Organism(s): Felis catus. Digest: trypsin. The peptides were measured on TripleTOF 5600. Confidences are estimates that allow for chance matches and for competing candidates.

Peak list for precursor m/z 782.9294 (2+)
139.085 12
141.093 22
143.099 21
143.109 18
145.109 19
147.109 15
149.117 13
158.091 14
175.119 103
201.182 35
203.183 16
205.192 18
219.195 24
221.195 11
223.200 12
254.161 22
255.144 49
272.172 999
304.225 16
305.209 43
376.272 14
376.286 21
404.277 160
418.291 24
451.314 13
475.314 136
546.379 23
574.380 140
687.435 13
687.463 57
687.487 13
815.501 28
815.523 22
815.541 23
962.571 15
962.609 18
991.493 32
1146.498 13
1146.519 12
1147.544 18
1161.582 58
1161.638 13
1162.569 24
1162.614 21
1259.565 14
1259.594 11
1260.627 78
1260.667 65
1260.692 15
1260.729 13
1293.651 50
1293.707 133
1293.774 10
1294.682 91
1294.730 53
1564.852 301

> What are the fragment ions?
175.119: y1 +R, 272.172: y2 +P, 991.493: y8, 1161.582: y10 +AV, 404.277: b1 +[iTRAQ8plex]-V, 475.314: b2 +A, 574.380: b3 +V, 687.463: b4 +I, 815.523: b5 +Q, 962.609: b6 +F, 1293.707: b9 +SED, 158.091: y1-NH3, 254.161: y2-H2O, 255.144: y2-NH3, 1161.638: b8-NH3, 376.286: a1, 546.379: a3, 1564.852: precursor, 305.209: cleaved tag

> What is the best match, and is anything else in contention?
[iTRAQ8plex]-VAVIQFSEDPR [99%]

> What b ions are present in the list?
b1, b2, b3, b4, b5, b6 and b9.